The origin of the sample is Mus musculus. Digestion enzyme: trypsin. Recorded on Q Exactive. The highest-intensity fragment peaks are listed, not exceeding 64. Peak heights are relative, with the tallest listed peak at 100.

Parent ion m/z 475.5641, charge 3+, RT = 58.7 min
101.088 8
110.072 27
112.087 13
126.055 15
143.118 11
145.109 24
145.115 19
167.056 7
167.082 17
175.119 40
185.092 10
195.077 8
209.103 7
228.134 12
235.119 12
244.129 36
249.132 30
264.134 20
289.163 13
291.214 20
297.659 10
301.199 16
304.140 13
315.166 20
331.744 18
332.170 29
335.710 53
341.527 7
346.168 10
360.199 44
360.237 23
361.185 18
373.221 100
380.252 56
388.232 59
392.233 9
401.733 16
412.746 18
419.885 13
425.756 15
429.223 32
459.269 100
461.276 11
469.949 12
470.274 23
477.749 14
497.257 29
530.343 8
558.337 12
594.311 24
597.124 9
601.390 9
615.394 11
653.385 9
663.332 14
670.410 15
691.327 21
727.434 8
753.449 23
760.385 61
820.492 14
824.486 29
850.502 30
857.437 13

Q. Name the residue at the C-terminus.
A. That is arginine (R).

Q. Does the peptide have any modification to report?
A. Yes: an iTRAQ 4-plex tag on the N-terminus and phosphorylation on S6.

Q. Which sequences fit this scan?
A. [iTRAQ4plex]-LDPPPS[Phospho]PHANR, near certain, 99%

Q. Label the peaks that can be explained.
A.
110.072  imm. H
112.087  imm. R-17
145.109  intact tag
175.119  y1
249.132  y4^2
289.163  y2
297.659  y5^2
332.170  y6-98^2
360.199  y3
373.221  b2
429.223  y8-98^2
470.274  b3
477.749  y9-98^2
497.257  y4
594.311  y5
663.332  y6-98
760.385  y7-98
857.437  y8-98

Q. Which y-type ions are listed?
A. y1, y2, y3, y4 and y5.

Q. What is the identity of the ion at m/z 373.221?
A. The signal at m/z 373.221 corresponds to b2, namely the first 2 residues (LD), charge 1+.